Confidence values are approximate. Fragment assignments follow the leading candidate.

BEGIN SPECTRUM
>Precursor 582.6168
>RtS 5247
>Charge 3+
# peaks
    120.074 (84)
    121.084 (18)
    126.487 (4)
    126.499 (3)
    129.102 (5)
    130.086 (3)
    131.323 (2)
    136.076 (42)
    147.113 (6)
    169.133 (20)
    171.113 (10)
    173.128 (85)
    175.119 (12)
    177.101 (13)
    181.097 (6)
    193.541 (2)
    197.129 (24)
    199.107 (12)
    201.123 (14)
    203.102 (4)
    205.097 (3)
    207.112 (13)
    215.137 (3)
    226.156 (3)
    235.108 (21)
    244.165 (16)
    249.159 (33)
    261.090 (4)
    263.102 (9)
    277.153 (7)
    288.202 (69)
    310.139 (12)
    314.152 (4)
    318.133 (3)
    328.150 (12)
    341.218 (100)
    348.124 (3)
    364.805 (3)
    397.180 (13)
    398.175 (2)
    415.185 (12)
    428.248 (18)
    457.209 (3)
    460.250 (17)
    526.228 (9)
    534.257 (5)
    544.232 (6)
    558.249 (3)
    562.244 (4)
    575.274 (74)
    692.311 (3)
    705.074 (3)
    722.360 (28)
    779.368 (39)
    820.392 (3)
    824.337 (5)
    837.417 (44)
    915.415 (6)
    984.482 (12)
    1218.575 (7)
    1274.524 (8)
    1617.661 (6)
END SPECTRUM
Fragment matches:
ion	m/z
y1 +K	147.113
y2 +P	244.165
y3 +P	341.218
y3^2+	171.113
y4 +S	428.248
y7 +N(+0.98)FF	837.417
y8 +F	984.482
y10 +SF	1218.575
b2 +TV	201.123
y1-18	129.102
y1-17	130.086
y2-18	226.156
y7-17	820.392
a2	173.128
internal-PTE-18	310.139
internal-PTE	328.150
internal-PTES	415.185
Peptide: TVPTESFFN(+0.98)FFSPPK - probable
Formula: C85H116N16O24
Explained intensity: 36%
From protein: Nucleosome assembly protein (SMACR_04506, A0A8S9A309)
Location: 395-409
Precursor neutral mass: 1744.829 Da

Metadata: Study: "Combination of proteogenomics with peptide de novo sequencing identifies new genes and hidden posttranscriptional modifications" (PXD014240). Sample organism: Sordaria macrospora. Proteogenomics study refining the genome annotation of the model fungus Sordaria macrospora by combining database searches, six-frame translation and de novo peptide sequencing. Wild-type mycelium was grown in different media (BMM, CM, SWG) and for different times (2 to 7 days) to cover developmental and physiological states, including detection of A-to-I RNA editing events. The sample: strain: R19027 (wild type); genotype: wild type; genome: PRJNA391581; material: mycelium; time: 7 days; medium: BMM liquid medium; method: trypsin digestion, pH 8. The proteins had been digested by trypsin.